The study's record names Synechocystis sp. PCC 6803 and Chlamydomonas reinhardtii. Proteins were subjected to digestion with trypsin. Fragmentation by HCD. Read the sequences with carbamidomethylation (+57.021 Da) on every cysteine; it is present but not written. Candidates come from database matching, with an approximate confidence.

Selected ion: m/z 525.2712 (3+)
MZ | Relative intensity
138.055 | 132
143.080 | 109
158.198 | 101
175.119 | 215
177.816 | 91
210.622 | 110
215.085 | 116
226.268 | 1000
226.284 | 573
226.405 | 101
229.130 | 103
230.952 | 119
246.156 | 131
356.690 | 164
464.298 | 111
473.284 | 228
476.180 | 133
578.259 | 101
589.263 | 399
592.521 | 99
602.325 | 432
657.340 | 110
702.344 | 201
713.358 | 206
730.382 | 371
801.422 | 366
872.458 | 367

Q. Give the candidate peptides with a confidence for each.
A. AM[+15.9949]EGALLAAQEQVAR (99%)

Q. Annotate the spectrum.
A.
602.325 → y5
589.263 → b6
730.382 → y6
872.458 → y8
801.422 → y7
473.284 → y4
175.119 → y1
713.358 → y6-NH3
702.344 → b7
356.690 → y6-H2O(2+)
476.180 → b5
246.156 → y2
143.080 → internal-AA
229.130 → y2-NH3

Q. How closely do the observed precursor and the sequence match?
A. Expected m/z 525.2716; deviation -0.8 ppm.

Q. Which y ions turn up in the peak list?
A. y1, y2, y4, y5, y6, y7 and y8.